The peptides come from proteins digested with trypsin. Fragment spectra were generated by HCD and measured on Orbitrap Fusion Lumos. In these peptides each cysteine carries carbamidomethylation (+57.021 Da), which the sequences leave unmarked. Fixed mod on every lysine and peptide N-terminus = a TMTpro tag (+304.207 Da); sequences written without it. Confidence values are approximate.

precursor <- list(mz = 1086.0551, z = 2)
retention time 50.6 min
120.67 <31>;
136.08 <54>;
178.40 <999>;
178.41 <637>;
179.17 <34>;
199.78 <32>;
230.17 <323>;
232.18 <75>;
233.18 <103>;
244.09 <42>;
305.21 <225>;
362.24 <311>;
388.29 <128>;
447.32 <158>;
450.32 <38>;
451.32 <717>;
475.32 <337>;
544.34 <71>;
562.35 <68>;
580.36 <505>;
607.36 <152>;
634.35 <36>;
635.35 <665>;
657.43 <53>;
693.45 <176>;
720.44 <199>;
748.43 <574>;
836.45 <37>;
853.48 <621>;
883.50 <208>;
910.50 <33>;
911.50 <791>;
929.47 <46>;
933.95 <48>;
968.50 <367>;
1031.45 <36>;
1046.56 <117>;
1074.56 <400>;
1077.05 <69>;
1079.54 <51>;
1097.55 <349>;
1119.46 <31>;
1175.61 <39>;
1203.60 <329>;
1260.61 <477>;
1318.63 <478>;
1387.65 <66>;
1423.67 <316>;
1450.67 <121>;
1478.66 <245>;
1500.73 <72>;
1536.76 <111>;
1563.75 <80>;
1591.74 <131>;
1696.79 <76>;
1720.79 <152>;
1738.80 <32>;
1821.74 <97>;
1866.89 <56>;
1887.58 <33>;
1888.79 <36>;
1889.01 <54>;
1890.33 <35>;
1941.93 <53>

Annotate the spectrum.
* 451.32 = y1
* 580.36 = y2
* 693.45 = y3
* 853.48 = y4
* 968.50 = y5
* 1097.55 = y6
* 1260.61 = y7
* 1423.67 = y8
* 1536.76 = y9
* 1696.79 = y10
* 362.24 = b1
* 475.32 = b2
* 635.35 = b3
* 748.43 = b4
* 911.50 = b5
* 1074.56 = b6
* 1203.60 = b7
* 1318.63 = b8
* 1478.66 = b9
* 1591.74 = b10
* 1720.79 = b11
* 562.35 = y2-18
* 836.45 = y4-17
* 1079.54 = y6-18
* 447.32 = a2
* 607.36 = a3
* 720.44 = a4
* 883.50 = a5
* 1046.56 = a6
* 1175.61 = a7
* 1450.67 = a9
* 1563.75 = a10
* 1077.05 = precursor-18(2+)
* 136.08 = imm(Y)
* 305.21 = tag ion

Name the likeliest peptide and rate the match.
GLCLYYEDCIEK (high)

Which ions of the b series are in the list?
b1, b2, b3, b4, b5, b6, b7, b8, b9, b10 and b11.

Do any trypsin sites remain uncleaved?
There are none.

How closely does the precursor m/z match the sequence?
Since the calculated m/z is 1086.0541, the error works out to +1.0 ppm.